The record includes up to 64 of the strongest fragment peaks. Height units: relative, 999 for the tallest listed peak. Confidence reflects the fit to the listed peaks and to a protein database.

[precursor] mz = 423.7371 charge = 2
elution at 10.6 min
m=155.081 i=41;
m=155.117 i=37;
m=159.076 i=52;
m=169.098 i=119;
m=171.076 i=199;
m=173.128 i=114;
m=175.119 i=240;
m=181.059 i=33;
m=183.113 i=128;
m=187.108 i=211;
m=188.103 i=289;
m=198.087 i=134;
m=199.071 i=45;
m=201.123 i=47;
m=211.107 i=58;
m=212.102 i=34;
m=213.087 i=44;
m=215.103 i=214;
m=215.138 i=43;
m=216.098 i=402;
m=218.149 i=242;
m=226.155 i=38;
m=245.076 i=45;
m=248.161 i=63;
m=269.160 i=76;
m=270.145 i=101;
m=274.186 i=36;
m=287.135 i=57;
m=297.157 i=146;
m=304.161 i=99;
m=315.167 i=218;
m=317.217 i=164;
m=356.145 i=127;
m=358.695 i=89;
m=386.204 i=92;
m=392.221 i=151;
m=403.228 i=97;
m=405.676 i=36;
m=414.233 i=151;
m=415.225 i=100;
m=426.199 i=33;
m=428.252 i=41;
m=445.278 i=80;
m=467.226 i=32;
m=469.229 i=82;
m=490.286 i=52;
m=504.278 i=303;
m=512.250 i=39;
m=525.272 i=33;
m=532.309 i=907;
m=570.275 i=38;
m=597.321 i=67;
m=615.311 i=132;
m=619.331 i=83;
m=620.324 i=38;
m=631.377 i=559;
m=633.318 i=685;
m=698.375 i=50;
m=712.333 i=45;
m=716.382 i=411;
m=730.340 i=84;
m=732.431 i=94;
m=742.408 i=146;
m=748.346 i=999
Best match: NTVSQVAK (0.99)
Chemical formula: C35H63N11O13 | Monoisotopic mass: 845.4607 Da | Precursor error: -1.2 ppm | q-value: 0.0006 | Measured neutral mass: 845.460 Da | Order not fixed by the main ion series: A7-K8
Labelled peaks:
ion	m/z
y2	218.149
y3	317.217
y4	445.278
y5	532.309
y6	631.377
y7	732.431
b2	216.098
b3	315.167
y2-NH3	201.123
y4-NH3	428.252
b2-H2O	198.087
b2-NH3	199.071
b3-H2O	297.157
b5-H2O	512.250
a2	188.103
prec-NH3(2+)	415.225
int(SQVA)	386.204
int(VSQV)	414.233
Another precursor seems to contribute: KPEEITK (2+, m/z 422.74): b2 226.155, y2 248.161, y4 490.286, b5 597.321, y5 619.331, b6 698.375, y6 716.382

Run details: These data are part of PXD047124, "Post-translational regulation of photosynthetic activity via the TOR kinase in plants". Sample organism: Nicotiana benthamiana. Conditions of this sample: material: leaf; treatment: biotin labelling; time: 30 min; extract: streptavidin enrichment of biotinylated proteins. Peptides were generated by digestion with trypsin. Setup: Q Exactive, HCD.